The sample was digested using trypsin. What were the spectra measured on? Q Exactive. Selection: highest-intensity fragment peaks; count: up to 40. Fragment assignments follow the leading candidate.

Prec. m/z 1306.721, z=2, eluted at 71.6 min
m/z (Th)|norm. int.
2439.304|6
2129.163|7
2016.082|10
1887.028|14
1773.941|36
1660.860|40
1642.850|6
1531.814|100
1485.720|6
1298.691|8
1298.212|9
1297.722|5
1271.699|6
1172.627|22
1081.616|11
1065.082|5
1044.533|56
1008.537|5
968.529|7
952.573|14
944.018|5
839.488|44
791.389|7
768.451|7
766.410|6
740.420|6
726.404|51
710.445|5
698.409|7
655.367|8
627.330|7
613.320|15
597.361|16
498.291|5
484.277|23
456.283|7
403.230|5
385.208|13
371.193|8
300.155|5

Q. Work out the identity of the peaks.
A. 403.230: y3; 791.389: y7; 1044.533: y10; 1172.627: y11; 1271.699: y12; 1531.814: y14; 766.410: y14^2; 1660.860: y15; 1773.941: y16; 1887.028: y17; 944.018: y17^2; 2016.082: y18; 1008.537: y18^2; 2129.163: y19; 1065.082: y19^2; 385.208: b4; 484.277: b5; 597.361: b6; 726.404: b7; 839.488: b8; 952.573: b9; 1081.616: b10; 1642.850: y15-H2O; 456.283: a5; 698.409: a7; 1298.212: parent-NH3^2; 300.155: internal AEV; 371.193: internal AAEV

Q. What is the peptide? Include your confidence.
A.
* LAAEVLEIIEPYVKPGVTTGELDR (99%)

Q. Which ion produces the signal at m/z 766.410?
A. m/z: 766.410 | Ion: y14^2 | Description: the last 14 residues (PYVKPGVTTGELDR), charge 2+